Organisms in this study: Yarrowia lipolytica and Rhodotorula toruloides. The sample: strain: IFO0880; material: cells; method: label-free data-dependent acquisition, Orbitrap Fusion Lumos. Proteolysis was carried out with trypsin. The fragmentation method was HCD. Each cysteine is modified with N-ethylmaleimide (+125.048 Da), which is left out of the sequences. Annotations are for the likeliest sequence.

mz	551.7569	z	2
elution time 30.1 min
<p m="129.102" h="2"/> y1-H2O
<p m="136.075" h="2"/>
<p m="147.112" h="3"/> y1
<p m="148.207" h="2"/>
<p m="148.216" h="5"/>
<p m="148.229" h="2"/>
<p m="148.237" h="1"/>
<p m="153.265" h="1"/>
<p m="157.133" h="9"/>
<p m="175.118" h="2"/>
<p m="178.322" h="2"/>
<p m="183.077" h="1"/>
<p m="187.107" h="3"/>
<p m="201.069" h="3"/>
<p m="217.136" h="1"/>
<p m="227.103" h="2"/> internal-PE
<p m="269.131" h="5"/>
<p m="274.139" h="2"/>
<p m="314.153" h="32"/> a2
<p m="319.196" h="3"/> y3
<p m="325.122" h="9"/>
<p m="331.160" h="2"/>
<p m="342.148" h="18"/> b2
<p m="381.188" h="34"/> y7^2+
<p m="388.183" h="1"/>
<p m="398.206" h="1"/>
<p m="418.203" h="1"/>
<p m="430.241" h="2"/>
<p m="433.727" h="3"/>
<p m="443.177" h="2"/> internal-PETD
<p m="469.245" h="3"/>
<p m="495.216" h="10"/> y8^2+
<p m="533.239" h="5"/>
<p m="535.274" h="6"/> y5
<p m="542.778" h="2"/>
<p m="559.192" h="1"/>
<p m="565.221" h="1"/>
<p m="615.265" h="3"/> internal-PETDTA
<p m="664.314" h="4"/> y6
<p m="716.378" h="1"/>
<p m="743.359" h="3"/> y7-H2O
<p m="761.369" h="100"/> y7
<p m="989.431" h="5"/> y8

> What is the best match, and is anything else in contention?
LCPETDTAK
Match confidence: 0.99

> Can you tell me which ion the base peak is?
m/z 761.369, ion y7, the last 7 residues (PETDTAK), charge 1+.

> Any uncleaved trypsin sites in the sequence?
None present.

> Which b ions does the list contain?
b2.